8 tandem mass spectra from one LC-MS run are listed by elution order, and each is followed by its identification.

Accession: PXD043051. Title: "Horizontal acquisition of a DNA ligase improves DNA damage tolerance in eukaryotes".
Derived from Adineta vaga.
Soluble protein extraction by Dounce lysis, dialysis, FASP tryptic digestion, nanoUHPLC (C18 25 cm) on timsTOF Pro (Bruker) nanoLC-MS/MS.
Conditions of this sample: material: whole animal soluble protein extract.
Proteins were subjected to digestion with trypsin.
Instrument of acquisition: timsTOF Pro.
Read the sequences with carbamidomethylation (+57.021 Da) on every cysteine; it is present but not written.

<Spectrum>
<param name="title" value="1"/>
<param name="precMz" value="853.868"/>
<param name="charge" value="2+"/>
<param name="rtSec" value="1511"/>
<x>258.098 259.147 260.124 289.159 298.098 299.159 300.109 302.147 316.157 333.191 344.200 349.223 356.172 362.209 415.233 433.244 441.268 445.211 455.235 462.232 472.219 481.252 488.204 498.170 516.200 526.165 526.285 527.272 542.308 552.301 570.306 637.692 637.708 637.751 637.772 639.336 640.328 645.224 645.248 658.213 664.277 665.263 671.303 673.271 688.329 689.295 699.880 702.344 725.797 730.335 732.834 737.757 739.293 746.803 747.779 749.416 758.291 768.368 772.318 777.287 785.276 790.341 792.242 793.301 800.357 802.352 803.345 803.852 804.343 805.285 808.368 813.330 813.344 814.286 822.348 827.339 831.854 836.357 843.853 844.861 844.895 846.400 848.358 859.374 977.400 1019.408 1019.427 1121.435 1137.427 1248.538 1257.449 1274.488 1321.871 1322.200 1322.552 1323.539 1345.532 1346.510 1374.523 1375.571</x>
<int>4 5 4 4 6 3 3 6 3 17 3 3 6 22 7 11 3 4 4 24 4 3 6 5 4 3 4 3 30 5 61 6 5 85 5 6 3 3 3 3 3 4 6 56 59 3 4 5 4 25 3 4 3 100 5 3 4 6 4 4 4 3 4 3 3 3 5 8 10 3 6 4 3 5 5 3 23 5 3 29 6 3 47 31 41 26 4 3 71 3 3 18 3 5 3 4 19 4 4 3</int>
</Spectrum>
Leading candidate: TLFAHCECPEEGTR
Conf.: firm, 99%
Fragment matches:
333.19	y3
462.23	y4
688.33	y6
848.36	y7
977.40	y8
1137.43	y9
1274.49	y10
637.75	y10(2+)
1345.53	y11
673.27	y11(2+)
746.80	y12(2+)
803.35	y13(2+)
362.21	b3
433.24	b4
570.31	b5
730.34	b6
859.37	b7
1019.41	b8
445.21	y4-NH3
671.30	y6-NH3
1257.45	y10-NH3
344.20	b3-H2O
415.23	b4-H2O
552.30	b5-H2O
542.31	a5
702.34	a6
844.86	precursor-H2O(2+)
298.10	int HC
356.17	int FAH
516.20	int FAHC
803.85	y13(2+) M+1

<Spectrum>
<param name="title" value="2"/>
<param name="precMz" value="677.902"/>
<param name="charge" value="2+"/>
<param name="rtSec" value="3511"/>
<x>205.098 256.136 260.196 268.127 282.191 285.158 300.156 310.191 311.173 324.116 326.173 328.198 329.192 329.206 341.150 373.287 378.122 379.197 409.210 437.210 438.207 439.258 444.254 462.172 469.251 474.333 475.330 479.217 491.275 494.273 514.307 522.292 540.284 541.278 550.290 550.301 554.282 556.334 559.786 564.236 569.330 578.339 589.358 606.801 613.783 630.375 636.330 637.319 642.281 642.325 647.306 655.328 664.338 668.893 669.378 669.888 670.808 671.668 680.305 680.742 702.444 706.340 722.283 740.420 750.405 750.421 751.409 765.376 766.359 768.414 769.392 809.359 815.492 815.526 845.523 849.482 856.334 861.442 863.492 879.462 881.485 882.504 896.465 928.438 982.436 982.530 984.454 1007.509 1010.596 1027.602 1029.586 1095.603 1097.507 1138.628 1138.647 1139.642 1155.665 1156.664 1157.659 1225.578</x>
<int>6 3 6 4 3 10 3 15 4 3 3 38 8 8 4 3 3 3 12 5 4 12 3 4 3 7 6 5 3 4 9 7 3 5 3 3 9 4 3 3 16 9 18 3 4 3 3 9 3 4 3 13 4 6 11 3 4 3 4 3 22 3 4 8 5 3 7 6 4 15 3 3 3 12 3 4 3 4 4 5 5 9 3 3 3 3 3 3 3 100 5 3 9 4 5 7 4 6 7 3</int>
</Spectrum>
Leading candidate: AKQPDLIDTILK
Conf.: firm, 99%
Fragment matches:
260.20	y2
373.29	y3
474.33	y4
589.36	y5
702.44	y6
815.53	y7
1027.60	y9
514.31	y9(2+)
1155.67	y10
578.34	y10(2+)
328.20	b3
540.28	b5
881.49	b8
982.53	b9
1095.60	b10
1010.60	y9-NH3
1138.63	y10-NH3
569.33	y10-H2O(2+)
310.19	b3-H2O
311.17	b3-NH3
636.33	b6-NH3
668.89	precursor-H2O(2+)
669.38	precursor-NH3(2+)
326.17	int PDL
341.15	int QPD
439.26	int PDLI
554.28	int PDLID
655.33	int PDLIDT

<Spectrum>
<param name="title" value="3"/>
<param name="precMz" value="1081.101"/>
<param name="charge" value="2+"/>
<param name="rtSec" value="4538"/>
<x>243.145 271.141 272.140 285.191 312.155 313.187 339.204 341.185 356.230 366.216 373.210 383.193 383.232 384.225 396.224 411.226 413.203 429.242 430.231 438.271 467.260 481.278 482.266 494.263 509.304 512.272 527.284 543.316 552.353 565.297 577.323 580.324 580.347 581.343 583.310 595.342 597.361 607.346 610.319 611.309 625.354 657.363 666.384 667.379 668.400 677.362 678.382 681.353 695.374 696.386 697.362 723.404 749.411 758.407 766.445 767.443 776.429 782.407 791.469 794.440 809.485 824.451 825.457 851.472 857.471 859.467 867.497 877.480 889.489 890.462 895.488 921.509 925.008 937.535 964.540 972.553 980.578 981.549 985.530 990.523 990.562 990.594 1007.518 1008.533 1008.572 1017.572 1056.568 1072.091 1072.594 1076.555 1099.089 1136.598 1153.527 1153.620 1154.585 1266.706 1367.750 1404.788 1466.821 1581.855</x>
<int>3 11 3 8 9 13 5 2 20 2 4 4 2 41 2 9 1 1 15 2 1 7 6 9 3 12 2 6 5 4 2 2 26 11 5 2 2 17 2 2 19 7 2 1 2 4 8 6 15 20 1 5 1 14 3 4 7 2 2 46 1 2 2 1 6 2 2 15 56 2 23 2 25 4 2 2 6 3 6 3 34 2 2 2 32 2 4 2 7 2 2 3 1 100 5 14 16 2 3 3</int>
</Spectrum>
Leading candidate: AGAIAPVDVTIPAQVTNLGPEK
Conf.: firm, 99%
Fragment matches:
373.21	y3
430.23	y4
543.32	y5
657.36	y6
758.41	y7
857.47	y8
985.53	y9
1056.57	y10
1153.62	y11
1266.71	y12
1367.75	y13
1466.82	y14
1581.86	y15
889.49	y17(2+)
925.01	y18(2+)
981.55	y19(2+)
313.19	b4
384.23	b5
481.28	b6
580.35	b7
695.37	b8
794.44	b9
895.49	b10
1008.57	b11
413.20	y4-NH3
1136.60	y11-NH3
972.55	y19-H2O(2+)
366.22	b5-H2O
677.36	b8-H2O
776.43	b9-H2O
877.48	b10-H2O
990.56	b11-H2O
285.19	a4
356.23	a5
552.35	a7
667.38	a8
766.45	a9
867.50	a10
980.58	a11
1072.09	precursor-H2O(2+)
1072.59	precursor-NH3(2+)
312.16	int PVD
383.19	int APVD
383.23	int TIPA
396.22	int PAQV
411.23	int PVDV
512.27	int PVDVT
625.35	int PVDVTI

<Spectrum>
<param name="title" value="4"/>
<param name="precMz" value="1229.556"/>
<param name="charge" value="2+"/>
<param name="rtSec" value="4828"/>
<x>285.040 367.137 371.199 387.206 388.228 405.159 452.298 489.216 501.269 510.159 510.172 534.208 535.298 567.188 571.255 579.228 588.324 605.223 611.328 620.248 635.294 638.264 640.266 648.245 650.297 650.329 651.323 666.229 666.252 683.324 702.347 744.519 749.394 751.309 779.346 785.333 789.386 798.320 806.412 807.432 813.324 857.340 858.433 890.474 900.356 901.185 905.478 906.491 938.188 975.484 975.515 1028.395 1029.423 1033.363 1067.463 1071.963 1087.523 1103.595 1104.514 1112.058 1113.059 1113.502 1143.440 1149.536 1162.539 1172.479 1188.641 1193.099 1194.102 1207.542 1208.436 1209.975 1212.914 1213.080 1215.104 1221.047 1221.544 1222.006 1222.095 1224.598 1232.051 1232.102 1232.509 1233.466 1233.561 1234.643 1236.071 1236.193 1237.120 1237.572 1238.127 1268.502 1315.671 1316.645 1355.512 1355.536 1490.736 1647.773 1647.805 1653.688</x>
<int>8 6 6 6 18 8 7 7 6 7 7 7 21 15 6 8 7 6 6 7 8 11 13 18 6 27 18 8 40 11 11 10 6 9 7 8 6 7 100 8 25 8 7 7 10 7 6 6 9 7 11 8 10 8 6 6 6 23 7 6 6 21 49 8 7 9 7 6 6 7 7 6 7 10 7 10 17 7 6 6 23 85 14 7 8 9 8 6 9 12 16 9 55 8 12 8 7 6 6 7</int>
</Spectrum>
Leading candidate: SFCDGVFSQDPDPTVGVDFNVR
Conf.: firm, 99%
Fragment matches:
388.23	y3
535.30	y4
650.33	y5
749.39	y6
806.41	y7
905.48	y8
1103.60	y10
1315.67	y12
510.16	b4
567.19	b5
666.25	b6
813.32	b7
900.36	b8
1028.40	b9
1143.44	b10
1355.51	b12
371.20	y3-NH3
789.39	y7-NH3
648.25	b6-H2O
367.14	a3
638.26	a6
785.33	a7
1221.05	precursor-NH3(2+)
1221.54	precursor-NH3(2+) M+1

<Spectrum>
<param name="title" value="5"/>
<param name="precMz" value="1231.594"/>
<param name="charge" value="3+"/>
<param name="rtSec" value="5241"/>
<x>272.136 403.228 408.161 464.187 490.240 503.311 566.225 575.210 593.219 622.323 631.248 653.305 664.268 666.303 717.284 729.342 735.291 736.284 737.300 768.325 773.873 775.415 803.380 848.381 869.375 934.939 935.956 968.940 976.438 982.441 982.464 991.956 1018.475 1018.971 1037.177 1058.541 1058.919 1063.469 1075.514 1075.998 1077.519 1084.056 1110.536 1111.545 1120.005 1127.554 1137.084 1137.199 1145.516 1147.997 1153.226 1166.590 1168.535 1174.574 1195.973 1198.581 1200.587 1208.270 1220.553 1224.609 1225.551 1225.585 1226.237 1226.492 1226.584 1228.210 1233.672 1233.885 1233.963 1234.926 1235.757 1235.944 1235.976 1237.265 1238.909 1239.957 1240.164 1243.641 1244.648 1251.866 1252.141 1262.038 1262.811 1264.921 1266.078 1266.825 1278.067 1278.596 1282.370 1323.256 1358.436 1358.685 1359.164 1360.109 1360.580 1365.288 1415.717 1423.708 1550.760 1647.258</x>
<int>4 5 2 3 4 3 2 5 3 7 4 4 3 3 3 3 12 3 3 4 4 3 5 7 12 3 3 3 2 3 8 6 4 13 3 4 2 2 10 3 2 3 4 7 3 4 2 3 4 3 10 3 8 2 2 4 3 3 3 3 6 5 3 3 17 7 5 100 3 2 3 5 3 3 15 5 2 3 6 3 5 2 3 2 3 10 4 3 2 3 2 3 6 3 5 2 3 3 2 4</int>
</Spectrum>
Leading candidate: GDSFGEAALQSEETRPFNVIADDPNGVTCLVLDR
Conf.: good, 90%
Fragment matches:
403.23	y3
775.42	y6
1243.64	y11
622.32	y11(2+)
1358.69	y12
935.96	y17(2+)
1359.16	y24(2+)
1550.76	y28(2+)
593.22	b6
664.27	b7
735.29	b8
848.38	b9
976.44	b10
1063.47	b11
968.94	b18(2+)
1018.48	b19(2+)
1110.54	b21(2+)
1225.55	b23(2+)
272.14	y2-H2O
1127.55	y20-NH3(2+)
575.21	b6-H2O
717.28	b8-H2O
1225.59	precursor-H2O(3+)

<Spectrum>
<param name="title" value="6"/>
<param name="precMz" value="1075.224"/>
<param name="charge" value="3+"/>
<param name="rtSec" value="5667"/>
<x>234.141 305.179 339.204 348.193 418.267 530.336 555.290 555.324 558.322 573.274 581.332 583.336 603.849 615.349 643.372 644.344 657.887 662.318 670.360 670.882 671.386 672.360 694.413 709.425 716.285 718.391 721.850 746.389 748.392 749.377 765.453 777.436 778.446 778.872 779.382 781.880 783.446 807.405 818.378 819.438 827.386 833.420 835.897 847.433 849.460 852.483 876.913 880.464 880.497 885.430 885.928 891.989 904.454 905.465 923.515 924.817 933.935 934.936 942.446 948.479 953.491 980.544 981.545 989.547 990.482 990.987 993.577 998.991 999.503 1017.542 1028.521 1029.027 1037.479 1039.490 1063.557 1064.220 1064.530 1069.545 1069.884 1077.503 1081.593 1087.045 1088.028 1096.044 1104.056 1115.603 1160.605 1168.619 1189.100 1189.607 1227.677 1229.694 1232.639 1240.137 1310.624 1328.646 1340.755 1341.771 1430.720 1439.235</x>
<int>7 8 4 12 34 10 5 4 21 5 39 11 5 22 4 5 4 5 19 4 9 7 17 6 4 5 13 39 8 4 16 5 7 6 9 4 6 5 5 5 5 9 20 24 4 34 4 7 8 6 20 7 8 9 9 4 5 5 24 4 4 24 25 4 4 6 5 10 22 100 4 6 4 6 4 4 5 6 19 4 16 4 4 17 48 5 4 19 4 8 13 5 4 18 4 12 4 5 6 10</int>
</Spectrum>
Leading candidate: ALYPLGMTGLPIINVNNNCSTGASALYLASK
Conf.: firm, 99%
Fragment matches:
234.14	y2
305.18	y3
418.27	y4
581.33	y5
694.41	y6
765.45	y7
852.48	y8
923.52	y9
980.54	y10
1081.59	y11
1168.62	y12
1328.65	y13
721.85	y14(2+)
778.87	y15(2+)
835.90	y16(2+)
885.43	y17(2+)
942.45	y18(2+)
998.99	y19(2+)
1104.06	y21(2+)
1160.61	y22(2+)
1189.10	y23(2+)
348.19	b3
558.32	b5
615.35	b6
746.39	b7
847.43	b8
904.45	b9
1017.54	b10
1227.68	b12
1340.76	b13
339.20	y6-NH3(2+)
1310.62	y13-H2O
827.39	y16-NH3(2+)
876.91	y17-NH3(2+)
933.94	y18-NH3(2+)
990.48	y19-NH3(2+)
530.34	a5
718.39	a7
819.44	a8
989.55	a10
1069.55	precursor-NH3(3+)
905.47	b9 M+1
981.55	y10 M+1
990.99	y19-NH3(2+) M+1
1069.88	precursor-NH3(3+) M+1
1189.61	y23(2+) M+1

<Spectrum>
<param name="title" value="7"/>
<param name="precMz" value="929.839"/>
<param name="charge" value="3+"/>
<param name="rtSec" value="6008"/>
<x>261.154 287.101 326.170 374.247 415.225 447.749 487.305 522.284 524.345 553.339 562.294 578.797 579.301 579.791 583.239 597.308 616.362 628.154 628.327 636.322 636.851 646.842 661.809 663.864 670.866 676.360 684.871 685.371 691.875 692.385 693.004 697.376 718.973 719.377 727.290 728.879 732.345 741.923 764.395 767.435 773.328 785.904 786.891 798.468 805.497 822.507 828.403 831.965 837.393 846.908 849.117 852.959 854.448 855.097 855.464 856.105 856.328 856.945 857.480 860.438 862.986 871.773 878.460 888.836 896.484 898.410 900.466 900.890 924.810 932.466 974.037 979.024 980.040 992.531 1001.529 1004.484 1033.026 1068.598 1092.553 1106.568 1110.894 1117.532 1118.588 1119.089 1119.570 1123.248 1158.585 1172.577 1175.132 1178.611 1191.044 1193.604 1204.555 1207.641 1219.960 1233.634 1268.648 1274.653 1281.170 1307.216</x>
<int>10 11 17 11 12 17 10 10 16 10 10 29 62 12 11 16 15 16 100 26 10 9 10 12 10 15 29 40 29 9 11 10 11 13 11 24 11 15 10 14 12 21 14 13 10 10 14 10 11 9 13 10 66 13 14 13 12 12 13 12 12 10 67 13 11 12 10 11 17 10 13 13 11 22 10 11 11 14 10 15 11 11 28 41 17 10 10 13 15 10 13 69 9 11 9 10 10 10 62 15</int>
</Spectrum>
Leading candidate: LLPDIPRPFAFDVLSDLDFELLNK
Conf.: good, 90%
Fragment matches:
261.15	y2
374.25	y3
616.36	y5
878.46	y7
1106.57	y9
1193.60	y10
597.31	y10(2+)
1118.59	y19(2+)
1175.13	y20(2+)
1281.17	y22(2+)
854.45	y22(3+)
805.50	b7
691.88	b12(2+)
1207.64	b21(2+)
860.44	y7-H2O
326.17	int LPD
1119.09	y19(2+) M+1

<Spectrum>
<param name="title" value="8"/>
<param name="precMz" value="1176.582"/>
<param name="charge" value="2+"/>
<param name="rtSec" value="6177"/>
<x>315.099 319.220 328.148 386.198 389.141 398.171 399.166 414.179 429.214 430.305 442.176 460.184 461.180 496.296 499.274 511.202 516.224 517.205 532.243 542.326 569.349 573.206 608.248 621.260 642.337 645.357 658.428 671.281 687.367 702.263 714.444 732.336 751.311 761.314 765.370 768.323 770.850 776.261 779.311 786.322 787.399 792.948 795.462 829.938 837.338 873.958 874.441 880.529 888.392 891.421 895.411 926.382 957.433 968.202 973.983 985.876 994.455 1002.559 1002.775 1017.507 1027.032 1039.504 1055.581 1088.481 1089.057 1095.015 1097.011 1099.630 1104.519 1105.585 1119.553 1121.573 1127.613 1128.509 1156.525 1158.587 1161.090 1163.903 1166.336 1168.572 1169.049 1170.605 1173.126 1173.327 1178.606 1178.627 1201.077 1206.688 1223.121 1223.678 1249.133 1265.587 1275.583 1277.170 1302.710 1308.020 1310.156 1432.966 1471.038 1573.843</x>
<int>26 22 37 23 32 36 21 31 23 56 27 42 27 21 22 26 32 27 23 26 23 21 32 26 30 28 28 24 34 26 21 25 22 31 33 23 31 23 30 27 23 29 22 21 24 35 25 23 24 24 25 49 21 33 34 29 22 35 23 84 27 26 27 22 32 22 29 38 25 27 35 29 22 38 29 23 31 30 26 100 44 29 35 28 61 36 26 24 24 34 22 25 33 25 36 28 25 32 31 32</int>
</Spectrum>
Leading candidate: GNFSAMGNFGFGIQEHIDLGIK
Conf.: good, 85%
Competing matches: other, speculative, 15%
Fragment matches:
430.31	y4
795.46	y7
1573.84	y14
973.98	y18(2+)
1017.51	y19(2+)
608.25	b6
779.31	b8
926.38	b9
389.14	b4-NH3
460.18	b5-NH3
761.31	b8-H2O
895.41	b17-H2O(2+)
1095.02	b21-NH3(2+)